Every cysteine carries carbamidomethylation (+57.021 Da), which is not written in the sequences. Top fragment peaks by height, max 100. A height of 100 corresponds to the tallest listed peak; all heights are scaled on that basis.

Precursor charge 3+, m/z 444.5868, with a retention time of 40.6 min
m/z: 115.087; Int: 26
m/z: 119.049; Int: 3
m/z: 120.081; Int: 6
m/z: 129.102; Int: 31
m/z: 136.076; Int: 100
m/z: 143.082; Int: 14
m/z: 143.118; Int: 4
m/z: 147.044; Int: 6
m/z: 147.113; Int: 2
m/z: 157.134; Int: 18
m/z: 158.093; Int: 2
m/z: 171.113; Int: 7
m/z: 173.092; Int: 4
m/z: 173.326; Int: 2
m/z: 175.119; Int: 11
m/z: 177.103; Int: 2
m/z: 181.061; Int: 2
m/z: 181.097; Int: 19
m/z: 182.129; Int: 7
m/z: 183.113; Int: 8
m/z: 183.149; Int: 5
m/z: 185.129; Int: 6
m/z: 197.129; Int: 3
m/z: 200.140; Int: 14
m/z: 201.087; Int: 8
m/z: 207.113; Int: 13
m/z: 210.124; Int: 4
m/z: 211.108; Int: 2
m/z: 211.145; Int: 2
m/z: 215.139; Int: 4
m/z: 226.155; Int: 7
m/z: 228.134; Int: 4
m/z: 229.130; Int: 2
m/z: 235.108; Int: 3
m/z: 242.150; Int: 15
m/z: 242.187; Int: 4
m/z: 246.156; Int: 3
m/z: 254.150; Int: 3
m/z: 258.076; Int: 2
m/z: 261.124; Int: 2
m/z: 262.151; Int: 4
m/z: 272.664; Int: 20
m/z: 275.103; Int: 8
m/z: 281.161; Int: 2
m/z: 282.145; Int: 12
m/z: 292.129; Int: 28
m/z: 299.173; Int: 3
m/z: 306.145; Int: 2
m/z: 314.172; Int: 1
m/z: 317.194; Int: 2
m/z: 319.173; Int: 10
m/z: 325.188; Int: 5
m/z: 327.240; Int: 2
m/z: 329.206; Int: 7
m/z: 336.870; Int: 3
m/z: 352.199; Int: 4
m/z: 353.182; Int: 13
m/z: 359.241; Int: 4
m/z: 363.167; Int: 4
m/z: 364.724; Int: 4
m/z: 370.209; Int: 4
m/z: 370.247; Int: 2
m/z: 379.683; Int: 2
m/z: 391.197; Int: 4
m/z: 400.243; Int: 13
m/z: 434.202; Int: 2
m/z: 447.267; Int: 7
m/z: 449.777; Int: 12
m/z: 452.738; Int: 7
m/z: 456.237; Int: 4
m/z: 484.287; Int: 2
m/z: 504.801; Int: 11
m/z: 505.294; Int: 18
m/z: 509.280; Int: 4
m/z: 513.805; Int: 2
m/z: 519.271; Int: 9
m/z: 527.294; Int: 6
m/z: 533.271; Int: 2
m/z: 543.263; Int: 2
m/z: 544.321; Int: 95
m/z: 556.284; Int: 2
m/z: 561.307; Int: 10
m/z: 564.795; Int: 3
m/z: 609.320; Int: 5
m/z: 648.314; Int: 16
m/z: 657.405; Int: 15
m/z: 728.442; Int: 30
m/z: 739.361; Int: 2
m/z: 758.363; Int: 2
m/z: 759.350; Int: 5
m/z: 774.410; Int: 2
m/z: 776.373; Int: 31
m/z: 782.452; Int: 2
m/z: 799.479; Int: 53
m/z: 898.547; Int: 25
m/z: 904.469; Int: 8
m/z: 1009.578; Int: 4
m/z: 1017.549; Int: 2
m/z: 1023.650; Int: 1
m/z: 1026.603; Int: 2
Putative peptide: AAYQVAALPKGSR
Confidence: 99%
Modified residues: none | Molecular formula: C59H98N18O17 | Calculated monoisotopic mass: 1330.7357 Da | Explained intensity: 65% | Protein match: 2-iminobutanoate/2-iminopropanoate deaminase (RIDA, P52758) | Precursor neutral mass: 1330.739 Da | Residues the ladder does not order: none
Marked peaks: a2+ (115.09) | Y immonium (136.08) | b2+ (143.08) | int(VA-CO) (143.12) | y1-NH3+ (158.09) | int(VA) (171.11) | y1+ (175.12) | int(LP-CO) (183.15) | int(QV-CO) (200.14) | int(AY-CO) (207.11) | int(LP) (211.15) | int(PK) (226.16) | int(QV) (228.13) | int(AY) (235.11) | int(VAA) (242.15) | y2+ (262.15) | y5++ (272.66) | int(YQ) (292.13) | int(QVA) (299.17) | b3+ (306.15) | y3+ (319.17) | y6++ (329.21) | int(AYQ) (363.17) | y7++ (364.72) | int(QVAA) (370.21) | int(YQV) (391.20) | y8++ (400.24) | b4+ (434.20) | y4+ (447.27) | y9++ (449.78) | y10-H2O++ (504.80) | y10-NH3++ (505.29) | y10++ (513.81) | y5-NH3+ (527.29) | b5+ (533.27) | y5+ (544.32) | y6+ (657.41) | y7+ (728.44) | y8-NH3+ (782.45) | y8+ (799.48) | y9+ (898.55) | y10-NH3+ (1009.58) | y10+ (1026.60)
Likely co-fragmented peptide: LAELKQECLAR, 3+, precursor 444.24. Ions: b2+ (185.13) | y2+ (246.16) | b3+ (314.17) | y3+ (359.24) | y4+ (519.27) | y5+ (648.31) | y6+ (776.37) | y7+ (904.47) | y8+ (1017.55)

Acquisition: The sample analysed here came from Homo sapiens. Conditions of this sample: clinical group: histologically normal; time: adult; material: gallbladder; extract: basic reversed-phase peptide fractionation; method: basic reversed-phase fractionation, LTQ Orbitrap Elite; fraction: 05. The proteins underwent trypsin digestion. Fragmented using HCD.